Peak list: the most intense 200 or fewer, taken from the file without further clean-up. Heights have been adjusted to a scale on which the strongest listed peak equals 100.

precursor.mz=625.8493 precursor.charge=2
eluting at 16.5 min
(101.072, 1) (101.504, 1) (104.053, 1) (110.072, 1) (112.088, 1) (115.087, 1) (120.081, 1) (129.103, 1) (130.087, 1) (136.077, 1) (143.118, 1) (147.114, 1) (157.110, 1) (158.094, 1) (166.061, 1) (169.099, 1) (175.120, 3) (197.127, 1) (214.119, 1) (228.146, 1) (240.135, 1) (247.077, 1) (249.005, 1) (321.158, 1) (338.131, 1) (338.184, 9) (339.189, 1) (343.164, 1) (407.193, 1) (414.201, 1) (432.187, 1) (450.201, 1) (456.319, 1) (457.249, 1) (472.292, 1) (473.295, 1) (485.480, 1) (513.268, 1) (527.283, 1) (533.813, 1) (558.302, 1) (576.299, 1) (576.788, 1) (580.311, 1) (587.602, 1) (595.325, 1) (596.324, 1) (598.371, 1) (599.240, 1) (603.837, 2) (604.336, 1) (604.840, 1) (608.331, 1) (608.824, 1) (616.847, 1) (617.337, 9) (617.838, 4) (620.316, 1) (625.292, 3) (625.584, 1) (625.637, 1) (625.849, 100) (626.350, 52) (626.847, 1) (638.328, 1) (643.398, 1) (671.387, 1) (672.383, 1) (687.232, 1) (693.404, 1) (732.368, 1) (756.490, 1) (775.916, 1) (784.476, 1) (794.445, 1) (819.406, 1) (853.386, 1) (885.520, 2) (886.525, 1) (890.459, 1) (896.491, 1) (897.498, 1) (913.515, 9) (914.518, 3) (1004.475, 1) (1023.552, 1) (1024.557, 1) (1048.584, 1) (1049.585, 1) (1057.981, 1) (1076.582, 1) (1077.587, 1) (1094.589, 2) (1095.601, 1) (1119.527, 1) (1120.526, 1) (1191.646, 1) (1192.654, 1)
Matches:
#1 RATQTIIEYR [99%]
Molecular formula: C54H91N17O17
Bonds covered: 8 of 9
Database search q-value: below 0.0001
Residues whose order the peaks leave open: T3-Q4
Assigned peaks:
625.849  p++
626.350  p++ 13C
913.515  b8
617.337  p-NH3++
338.184  y2
617.838  p-NH3++ 13C
175.120  y1
914.518  b8 13C
1094.589  y9
885.520  a8
784.476  b7
616.847  p-H2O++
671.387  b6
321.158  y2-NH3
626.847  p++ 13C2
1076.582  b9
339.189  y2 13C
136.077  immonium Y
158.094  y1-NH3
1023.552  y8
896.491  b8-NH3
886.525  a8 13C
1077.587  b9 13C
1095.601  y9 13C
1048.584  a9
157.110  y1-H2O
112.088  immonium R-NH3
450.201  y3-NH3
558.302  b5
794.445  y6
1049.585  a9 13C
101.072  immonium Q
897.498  b8-NH3 13C
1024.557  y8 13C
580.311  y4
228.146  b2
457.249  b4

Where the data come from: Sample details: material: cells; genotype: wild type; treatment: electron donor: methanol; dose: 20 mM; medium: sulfate basal medium with cobalt and vitamin B12; time: mid-exponential phase. Proteins were subjected to digestion with trypsin. The mass spectrometer used was Orbitrap Exploris 480, with HCD as the fragmentation method.